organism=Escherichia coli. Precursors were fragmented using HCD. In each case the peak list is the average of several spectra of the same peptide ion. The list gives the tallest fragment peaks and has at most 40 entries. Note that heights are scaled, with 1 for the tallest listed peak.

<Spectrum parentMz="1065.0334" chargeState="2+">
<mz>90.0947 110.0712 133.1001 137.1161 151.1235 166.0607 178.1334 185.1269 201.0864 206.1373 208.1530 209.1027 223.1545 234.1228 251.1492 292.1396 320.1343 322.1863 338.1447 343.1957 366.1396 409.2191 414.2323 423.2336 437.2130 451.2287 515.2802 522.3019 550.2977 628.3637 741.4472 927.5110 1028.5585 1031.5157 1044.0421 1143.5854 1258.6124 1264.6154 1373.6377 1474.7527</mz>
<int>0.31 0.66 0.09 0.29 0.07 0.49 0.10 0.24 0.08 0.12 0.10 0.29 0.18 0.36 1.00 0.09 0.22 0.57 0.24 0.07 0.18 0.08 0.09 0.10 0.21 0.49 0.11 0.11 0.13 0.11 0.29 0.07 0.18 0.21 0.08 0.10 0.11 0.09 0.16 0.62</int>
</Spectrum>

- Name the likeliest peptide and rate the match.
  KAIDEAKDDDTADILTAASR(+10)
Match probability: 0.99

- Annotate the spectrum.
  y1 = 185.1269, y3 = 343.1957, y4 = 414.2323, y5 = 515.2802, y6 = 628.3637, y7 = 741.4472, y9 = 927.5110, y10 = 1028.5585, y11 = 1143.5854, y12 = 1258.6124, y13 = 1373.6377